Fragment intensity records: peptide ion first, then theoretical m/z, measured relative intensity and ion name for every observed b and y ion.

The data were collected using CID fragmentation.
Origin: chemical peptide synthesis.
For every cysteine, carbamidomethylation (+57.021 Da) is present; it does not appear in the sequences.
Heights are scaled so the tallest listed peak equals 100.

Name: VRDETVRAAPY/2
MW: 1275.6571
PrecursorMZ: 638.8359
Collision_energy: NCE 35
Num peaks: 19
256.177 18 b2+
279.134 67 y2+
350.171 4 y3+
371.204 33 b3+
421.208 4 y4+
428.735 69 b7++
464.254 31 b8++
500.246 100 b4+
548.299 39 b10++
577.309 10 y5+
589.302 14 y10++
601.294 12 b5+
676.378 12 y6+
700.362 14 b6+
777.425 61 y7+
856.464 2 b7+
906.468 55 y8+
998.538 2 b9+
1021.495 84 y9+

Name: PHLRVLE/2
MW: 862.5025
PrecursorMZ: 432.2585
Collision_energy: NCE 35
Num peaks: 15
148.060 5 y1+
235.119 57 b2+
252.656 2 b4++
261.145 4 y2+
302.190 4 b5++
348.203 4 b3+
358.732 64 b6++
360.213 2 y3+
383.732 100 y6++
504.304 3 b4+
516.314 13 y4+
603.373 7 b5+
629.398 73 y5+
716.457 10 b6+
766.457 8 y6+

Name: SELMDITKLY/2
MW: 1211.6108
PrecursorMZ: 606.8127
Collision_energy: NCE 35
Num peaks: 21
182.081 22 y1+
217.082 11 b2+
295.165 29 y2+
330.166 16 b3+
423.260 15 y3+
442.233 1 y7++
459.734 19 b8++
461.206 8 b4+
498.775 10 y8++
516.276 33 b9++
524.308 19 y4+
563.297 2 y9++
576.233 9 b5+
637.392 9 y5+
689.317 17 b6+
752.419 23 y6+
790.365 19 b7+
883.459 17 y7+
918.460 53 b8+
996.543 13 y8+
1031.544 100 b9+

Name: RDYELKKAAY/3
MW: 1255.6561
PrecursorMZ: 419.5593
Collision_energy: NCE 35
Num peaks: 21
136.571 12 b2++
182.081 22 y1+
253.118 3 y2+
272.135 24 b2+
282.624 3 b4++
290.676 3 y5++
324.155 5 y3+
347.218 100 y6++
403.214 3 b6++
411.740 2 y7++
435.199 10 b3+
452.250 13 y4+
467.261 7 b7++
493.271 48 y8++
502.780 8 b8++
538.298 38 b9++
564.241 68 b4+
580.345 15 y5+
677.325 9 b5+
693.429 5 y6+
805.420 4 b6+

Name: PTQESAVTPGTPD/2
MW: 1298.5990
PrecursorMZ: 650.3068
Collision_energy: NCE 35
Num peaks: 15
231.098 27 y2+
327.166 1 b3+
389.167 3 y4+
456.209 2 b4+
486.219 93 y5+
543.241 2 b5+
587.267 32 y6+
614.278 6 b6+
686.336 4 y7+
713.346 29 b7+
757.373 2 y8+
814.394 100 b8+
911.447 3 b9+
968.468 1 b10+
1069.516 69 b11+

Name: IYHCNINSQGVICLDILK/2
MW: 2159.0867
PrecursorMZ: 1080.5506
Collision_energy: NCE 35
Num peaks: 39
373.281 4 y3+
414.214 7 b3+
488.308 6 y4+
574.244 5 b4+
579.831 1 y10++
601.392 5 y5+
643.801 2 b11++
688.287 7 b5+
700.343 1 b12++
761.423 34 y6+
780.358 2 b13++
801.371 24 b6+
836.900 3 b14++
873.948 4 y15++
874.507 31 y7+
894.414 7 b15++
915.414 16 b7+
942.477 100 y16++
950.956 6 b16++
973.575 6 y8+
1002.446 8 b8+
1007.498 5 b17++
1024.009 12 y17++
1030.597 33 y9+
1130.505 17 b9+
1158.655 8 y10+
1187.526 7 b10+
1245.687 25 y11+
1286.595 34 b11+
1359.730 57 y12+
1399.679 38 b12+
1472.814 12 y13+
1559.709 6 b13+
1586.857 23 y14+
1672.793 10 b14+
1746.888 25 y15+
1787.820 15 b15+
1883.947 3 y16+
1900.904 9 b16+

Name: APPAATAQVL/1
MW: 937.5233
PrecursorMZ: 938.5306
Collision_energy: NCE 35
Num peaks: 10
337.187 4 b4+
408.224 3 b5+
509.272 6 b6+
580.309 10 b7+
602.351 2 y6+
673.388 1 y7+
708.367 27 b8+
770.441 6 y8+
807.436 100 b9+
867.493 4 y9+